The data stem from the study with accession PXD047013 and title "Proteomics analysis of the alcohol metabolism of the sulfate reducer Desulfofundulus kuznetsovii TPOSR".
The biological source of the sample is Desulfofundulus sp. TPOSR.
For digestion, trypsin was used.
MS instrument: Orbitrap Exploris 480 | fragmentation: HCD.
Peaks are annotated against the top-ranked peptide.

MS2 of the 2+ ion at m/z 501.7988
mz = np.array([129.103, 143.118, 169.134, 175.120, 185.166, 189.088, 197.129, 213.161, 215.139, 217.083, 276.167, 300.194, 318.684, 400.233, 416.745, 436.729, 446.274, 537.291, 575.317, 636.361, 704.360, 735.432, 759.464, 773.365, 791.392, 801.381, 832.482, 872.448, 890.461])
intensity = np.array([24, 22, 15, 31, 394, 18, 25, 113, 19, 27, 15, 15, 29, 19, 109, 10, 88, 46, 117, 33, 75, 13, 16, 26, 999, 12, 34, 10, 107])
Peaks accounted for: 175.120 y1 +R | 400.233 y4 +APG | 537.291 y5 +H | 636.361 y6 +V | 318.684 y6^2 | 735.432 y7 +V | 832.482 y8 +P | 416.745 y8^2 | 143.118 a2
Best candidate: GIPVVHAPGR (prob. 0.90)
Formula: C45H75N15O11
Calculated mass: 1001.5770 Da
Error: +6.0 ppm
Matched intensity: 14%
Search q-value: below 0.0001
From protein: D-3-phosphoglycerate dehydrogenase (SAMN02745219_01654, A0A1M6G6Z9)
Neutral mass: 1001.583 Da